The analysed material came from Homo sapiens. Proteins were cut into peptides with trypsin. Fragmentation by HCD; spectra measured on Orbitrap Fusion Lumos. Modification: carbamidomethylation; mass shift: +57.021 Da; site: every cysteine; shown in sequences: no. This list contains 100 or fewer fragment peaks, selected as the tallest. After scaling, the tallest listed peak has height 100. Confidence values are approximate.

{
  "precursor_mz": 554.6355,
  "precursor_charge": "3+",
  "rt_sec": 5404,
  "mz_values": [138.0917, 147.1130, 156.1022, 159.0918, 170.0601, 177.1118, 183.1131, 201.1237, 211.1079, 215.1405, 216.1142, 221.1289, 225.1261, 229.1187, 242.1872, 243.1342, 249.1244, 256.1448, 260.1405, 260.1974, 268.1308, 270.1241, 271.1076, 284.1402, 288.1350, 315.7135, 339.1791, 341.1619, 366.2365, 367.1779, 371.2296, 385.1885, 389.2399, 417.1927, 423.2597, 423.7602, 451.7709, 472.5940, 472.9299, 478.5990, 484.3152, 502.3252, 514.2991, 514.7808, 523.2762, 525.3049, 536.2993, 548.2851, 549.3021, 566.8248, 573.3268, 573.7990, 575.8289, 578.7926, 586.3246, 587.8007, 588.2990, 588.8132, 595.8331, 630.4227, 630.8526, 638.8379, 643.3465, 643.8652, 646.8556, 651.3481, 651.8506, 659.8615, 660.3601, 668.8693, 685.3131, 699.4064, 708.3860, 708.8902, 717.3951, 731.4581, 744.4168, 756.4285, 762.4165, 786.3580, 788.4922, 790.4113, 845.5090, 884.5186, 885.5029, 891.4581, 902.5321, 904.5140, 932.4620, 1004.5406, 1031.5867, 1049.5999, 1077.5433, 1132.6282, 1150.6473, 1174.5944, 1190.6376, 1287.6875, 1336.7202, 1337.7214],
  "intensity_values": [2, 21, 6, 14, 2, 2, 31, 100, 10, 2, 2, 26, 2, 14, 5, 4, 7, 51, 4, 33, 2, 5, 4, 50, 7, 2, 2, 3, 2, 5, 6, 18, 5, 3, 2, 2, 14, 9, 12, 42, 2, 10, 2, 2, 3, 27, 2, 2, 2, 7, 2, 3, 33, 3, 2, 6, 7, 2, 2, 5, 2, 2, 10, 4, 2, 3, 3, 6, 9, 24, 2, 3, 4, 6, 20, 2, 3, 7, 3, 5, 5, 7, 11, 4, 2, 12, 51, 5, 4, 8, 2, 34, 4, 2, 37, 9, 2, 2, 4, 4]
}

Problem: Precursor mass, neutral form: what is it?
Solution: Evaluating 3 × (m/z − 1.00728) gives 1660.885 Da.

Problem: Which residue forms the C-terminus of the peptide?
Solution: Lysine, written K.

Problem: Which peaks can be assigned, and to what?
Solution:
ion	m/z
y1	147.1130
y2	260.1974
y3	389.2399
y4	502.3252
y5	630.4227
y5(2+)	315.7135
y6(2+)	366.2365
y7	788.4922
y8	845.5090
y8(2+)	423.2597
y9	902.5321
y9(2+)	451.7709
y10	1049.5999
y10(2+)	525.3049
y11	1150.6473
y11(2+)	575.8289
y12	1336.7202
y12(2+)	668.8693
y13(2+)	717.3951
y13(3+)	478.5990
b2	229.1187
y2-18	242.1872
y3-18	371.2296
y4-18	484.3152
y9-18	884.5186
y9-17	885.5029
y10-18	1031.5867
y11-18	1132.6282
y11-18(2+)	566.8248
y12-18(2+)	659.8615
y12-17(2+)	660.3601
y13-18(2+)	708.3860
b2-18	211.1079
a2	201.1237
int(LE-28)	215.1405
int(TF-28)	221.1289
int(LE-18)	225.1261
int(LE)	243.1342
int(TF)	249.1244
int(PW-28)	256.1448
int(WT-28)	260.1405
int(WT-18)	270.1241
int(PW)	284.1402
int(WT)	288.1350
int(PWT-18)	367.1779
int(PWT)	385.1885
W immonium	159.0918
y8(2+) isotope	423.7602
y12 isotope	1337.7214

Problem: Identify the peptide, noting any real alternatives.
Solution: EVPWTFGGGTKLEIK - almost certain